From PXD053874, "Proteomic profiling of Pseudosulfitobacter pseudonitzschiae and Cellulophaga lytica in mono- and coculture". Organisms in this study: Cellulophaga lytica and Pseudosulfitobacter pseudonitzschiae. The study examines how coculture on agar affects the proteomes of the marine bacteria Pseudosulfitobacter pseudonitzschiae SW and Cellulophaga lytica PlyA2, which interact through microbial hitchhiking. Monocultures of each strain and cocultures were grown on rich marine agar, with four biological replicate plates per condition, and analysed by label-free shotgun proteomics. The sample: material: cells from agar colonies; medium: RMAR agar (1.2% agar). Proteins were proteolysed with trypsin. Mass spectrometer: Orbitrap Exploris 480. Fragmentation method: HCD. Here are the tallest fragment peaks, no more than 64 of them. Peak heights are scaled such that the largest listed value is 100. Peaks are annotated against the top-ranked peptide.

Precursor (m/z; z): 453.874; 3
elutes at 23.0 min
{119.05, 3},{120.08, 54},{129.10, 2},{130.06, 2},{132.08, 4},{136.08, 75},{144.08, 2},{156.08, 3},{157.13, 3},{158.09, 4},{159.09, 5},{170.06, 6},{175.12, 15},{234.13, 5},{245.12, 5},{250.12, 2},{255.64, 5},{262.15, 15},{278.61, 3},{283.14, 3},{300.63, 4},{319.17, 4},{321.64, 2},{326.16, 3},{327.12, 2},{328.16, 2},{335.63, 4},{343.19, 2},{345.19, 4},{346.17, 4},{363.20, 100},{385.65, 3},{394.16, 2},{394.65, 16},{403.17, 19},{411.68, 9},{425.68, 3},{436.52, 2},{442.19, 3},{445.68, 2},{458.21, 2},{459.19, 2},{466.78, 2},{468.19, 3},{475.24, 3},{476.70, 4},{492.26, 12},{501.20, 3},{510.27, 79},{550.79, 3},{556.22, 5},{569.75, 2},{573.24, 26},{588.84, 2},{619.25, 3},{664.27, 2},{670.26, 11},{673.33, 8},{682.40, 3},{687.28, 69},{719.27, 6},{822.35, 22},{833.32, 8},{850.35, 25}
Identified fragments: 175.12 -> y1 +R, 262.15 -> y2 +S, 363.20 -> y3 +T, 510.27 -> y4 +F, 255.64 -> y4 2+, 673.33 -> y5 +Y, 343.19 -> b2 +WR, 458.21 -> b3 +D, 573.24 -> b4 +D, 687.28 -> b5 +N, 850.35 -> b6 +Y, 425.68 -> b6 2+, 158.09 -> y1-NH3, 245.12 -> y2-NH3, 345.19 -> y3-H2O, 346.17 -> y3-NH3, 492.26 -> y4-H2O, 328.16 -> y5-H2O 2+, 326.16 -> b2-NH3, 556.22 -> b4-NH3, 278.61 -> b4-NH3 2+, 670.26 -> b5-NH3, 335.63 -> b5-NH3 2+, 833.32 -> b6-NH3, 822.35 -> a6, 501.20 -> internal RDDN, 120.08 -> F immonium, 136.08 -> Y immonium, 159.09 -> W immonium
Likeliest peptide: WRDDNYFTSR
Probability: 0.99
Mods: none
Molecular formula: C60H82N18O19
Monoisotopic mass: 1358.6004 Da
Intensity explained: 80%
Cleavages seen: 8 of 9
Protein match: Two component transcriptional regulator, winged helix family (Celly_3283, F0RF83)
Residues: 190-199
Organism: Cellulophaga lytica
Neutral mass: 1358.600 Da